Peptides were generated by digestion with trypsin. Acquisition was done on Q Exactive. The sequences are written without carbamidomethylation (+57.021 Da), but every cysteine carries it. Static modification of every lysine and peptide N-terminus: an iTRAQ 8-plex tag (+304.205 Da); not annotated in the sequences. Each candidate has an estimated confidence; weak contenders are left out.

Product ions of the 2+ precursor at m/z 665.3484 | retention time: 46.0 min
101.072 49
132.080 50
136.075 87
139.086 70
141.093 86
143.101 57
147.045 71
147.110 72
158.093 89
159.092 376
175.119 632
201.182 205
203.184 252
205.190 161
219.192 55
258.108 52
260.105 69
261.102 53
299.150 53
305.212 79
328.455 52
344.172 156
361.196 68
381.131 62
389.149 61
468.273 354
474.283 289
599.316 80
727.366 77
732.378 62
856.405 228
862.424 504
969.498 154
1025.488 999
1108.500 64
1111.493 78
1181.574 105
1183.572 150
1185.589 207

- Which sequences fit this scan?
  YMQELWR - 0.98

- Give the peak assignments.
  y1 = 175.119; y2 = 361.196; y3 = 474.283; y6 = 862.424; b1 = 468.273; b2 = 599.316; b3 = 727.366; b4 = 856.405; b5 = 969.498; y1-NH3 = 158.093; y2-NH3 = 344.172; internal-QE = 258.108; internal-MQ = 260.105; internal-MQE = 389.149; immonium Q = 101.072; immonium Y = 136.075; immonium W = 159.092; whole tag = 305.212

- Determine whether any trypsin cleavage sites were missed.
  None.

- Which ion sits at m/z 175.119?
  Peak at m/z 175.119, assigned y1: the last residue (R), charge 1+.

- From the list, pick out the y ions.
  y1, y2, y3 and y6.

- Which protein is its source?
  Large ribosomal subunit protein eL15 (rpl15, Q7T3N8), residues 6 to 12.